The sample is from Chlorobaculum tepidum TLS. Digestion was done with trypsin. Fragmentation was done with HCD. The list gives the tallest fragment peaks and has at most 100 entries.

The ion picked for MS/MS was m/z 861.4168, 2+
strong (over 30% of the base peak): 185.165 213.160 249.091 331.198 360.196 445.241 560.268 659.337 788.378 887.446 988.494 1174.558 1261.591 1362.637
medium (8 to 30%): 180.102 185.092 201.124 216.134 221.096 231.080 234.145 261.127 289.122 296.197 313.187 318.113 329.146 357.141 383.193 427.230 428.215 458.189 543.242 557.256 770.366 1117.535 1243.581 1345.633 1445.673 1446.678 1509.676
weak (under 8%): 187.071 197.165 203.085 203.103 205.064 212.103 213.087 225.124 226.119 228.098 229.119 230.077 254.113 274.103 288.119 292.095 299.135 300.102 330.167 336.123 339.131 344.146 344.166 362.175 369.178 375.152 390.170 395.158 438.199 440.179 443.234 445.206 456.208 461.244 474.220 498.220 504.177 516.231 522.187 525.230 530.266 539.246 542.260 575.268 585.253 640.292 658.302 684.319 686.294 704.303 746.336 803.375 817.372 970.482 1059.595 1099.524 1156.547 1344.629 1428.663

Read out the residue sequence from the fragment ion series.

A precursor at m/z 861.4168 with charge 2+ means a neutral mass of 1720.819 Da.

y ladder from the C-terminus, baseline water + proton = 19.018:
y2 234.145: +215.127 = a gap, perhaps K + S
y3 331.198: +97.053 = P
y4 445.241: +114.043 = N
y5 560.268: +115.027 = D
y6 659.337: +99.069 = V
y7 788.378: +129.041 = E
y8 887.446: +99.068 = V
y9 988.494: +101.048 = T
y10 1117.535: +129.041 = E
y11 1174.558: +57.023 = G
y12 1261.591: +87.033 = S
y13 1362.637: +101.046 = T
y14 1509.676: +147.039 = M(+15.99)
From the last y ion to the whole peptide (MH+): 212.15 = a gap, perhaps L/I + V

The b series goes from the N-terminus, and its starting value is a proton (1.007):
b2 213.160: +212.153 = a gap, perhaps L/I + V
b3 360.196: +147.036 = M(+15.99)
b4 461.244: +101.048 = T

Reading, N- to C-terminus: {212.153}M[Oxidation]TSGETVEVDNP{215.127} (unresolved stretches are given as masses).

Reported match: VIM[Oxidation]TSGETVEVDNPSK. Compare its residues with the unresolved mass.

212.153: VI, 212.152 by calculation
215.127: SK, 215.127 by calculation
Total: 1720.819 Da calculated, 1720.819 Da from the precursor.

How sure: high
Interpreted peaks: int PS at 185.092; a2 at 185.165; int GE at 187.071; int TV at 201.124; int NP at 212.103; b2 at 213.160; y2-18 at 216.134; int M[Oxidation]T-28 at 221.096; int VE at 229.119; int DN at 230.077; int M[Oxidation]T-18 at 231.080; y2 at 234.145; int M[Oxidation]T at 249.091; int IM[Oxidation] at 261.127; int SGE at 274.103; int GET at 288.119; b3-64 at 296.197; int NPS at 299.135; y3-18 at 313.187; int M[Oxidation]TS-18 at 318.113; int VDN at 329.146; int ETV at 330.167; y3 at 331.198; int M[Oxidation]TS at 336.123; int EVD at 344.146; int IM[Oxidation]T-18 at 344.166; b3 at 360.196; int IM[Oxidation]T at 362.175; int TSGE at 375.152; y4-18 at 427.230; y4-17 at 428.215; b4-18 at 443.234; y4 at 445.241; int EVDN at 458.189; b4 at 461.244; b5-18 at 530.266; y5-18 at 542.260; y5-17 at 543.242; y5 at 560.268; y6 at 659.337; y14-18^2+ at 746.336; y7-18 at 770.366; y7 at 788.378; y15-17^2+ at 803.375; b8-18 at 817.372; y8 at 887.446; y9-18 at 970.482; y9 at 988.494; y10-18 at 1099.524; y10 at 1117.535; y11-18 at 1156.547; y11 at 1174.558; y12-18 at 1243.581; y12 at 1261.591; y13-18 at 1344.629; y13-18 iso1 at 1345.633; y13 at 1362.637; y14-64 at 1445.673; y14-64 iso1 at 1446.678; y14 at 1509.676